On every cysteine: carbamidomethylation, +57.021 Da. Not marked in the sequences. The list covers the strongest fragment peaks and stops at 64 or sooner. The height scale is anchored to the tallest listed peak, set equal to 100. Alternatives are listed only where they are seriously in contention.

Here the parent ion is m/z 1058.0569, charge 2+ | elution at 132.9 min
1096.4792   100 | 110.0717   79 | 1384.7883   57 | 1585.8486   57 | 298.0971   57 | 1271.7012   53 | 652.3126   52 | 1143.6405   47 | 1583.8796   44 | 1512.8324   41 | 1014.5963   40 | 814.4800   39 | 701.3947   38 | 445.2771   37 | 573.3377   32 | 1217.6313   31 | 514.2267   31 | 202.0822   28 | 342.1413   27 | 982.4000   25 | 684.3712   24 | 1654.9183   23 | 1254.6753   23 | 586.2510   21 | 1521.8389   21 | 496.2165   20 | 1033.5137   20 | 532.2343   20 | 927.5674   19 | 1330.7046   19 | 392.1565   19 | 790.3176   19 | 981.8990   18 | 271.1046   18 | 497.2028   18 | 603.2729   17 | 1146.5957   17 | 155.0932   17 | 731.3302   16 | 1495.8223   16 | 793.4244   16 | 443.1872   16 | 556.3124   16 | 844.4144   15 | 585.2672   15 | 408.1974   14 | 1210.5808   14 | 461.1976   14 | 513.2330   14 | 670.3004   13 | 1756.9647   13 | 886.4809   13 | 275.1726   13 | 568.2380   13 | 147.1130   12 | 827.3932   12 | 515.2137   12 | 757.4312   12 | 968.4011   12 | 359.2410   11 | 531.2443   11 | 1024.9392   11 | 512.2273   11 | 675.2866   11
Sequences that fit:
1. NSSATAAQLQESLLQQGLQK (confident, 99%)
Modifications: none
Theoretical neutral mass: 2114.0968 Da
Mass error: +1.2 ppm
Share of listed intensity explained: 52%
Observed mass: 2114.099 Da
Ions assigned: 147.1130 y1 | 202.0822 b2 | 271.1046 b3-H2O | 275.1726 y2 | 342.1413 b4-H2O | 443.1872 b5-H2O | 445.2771 y4 | 461.1976 b5 | 514.2267 b6-H2O | 515.2137 b6-NH3 | 532.2343 b6 | 556.3124 y5-NH3 | 573.3377 y5 | 585.2672 b7-H2O | 586.2510 b7-NH3 | 603.2729 b7 | 684.3712 y6-NH3 | 701.3947 y6 | 731.3302 b8 | 814.4800 y7 | 827.3932 b9-NH3 | 844.4144 b9 | 927.5674 y8 | 1014.5963 y9 | 1143.6405 y10 | 1254.6753 y11-NH3 | 1271.7012 y11 | 1384.7883 y12 | 1495.8223 y13-NH3 | 1512.8324 y13 | 1583.8796 y14 | 1654.9183 y15
Probably co-isolated: HCTLYDGQSCSLSGVCHIPMSEPFCTK/3 at m/z 1057.79, with 298.0971 b2 | 512.2273 b4 | 652.3126 y5 | 790.3176 b6 | 1096.4792 y9

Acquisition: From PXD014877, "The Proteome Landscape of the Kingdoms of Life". Proteins were cut into peptides with trypsin. Acquired on Q Exactive with HCD.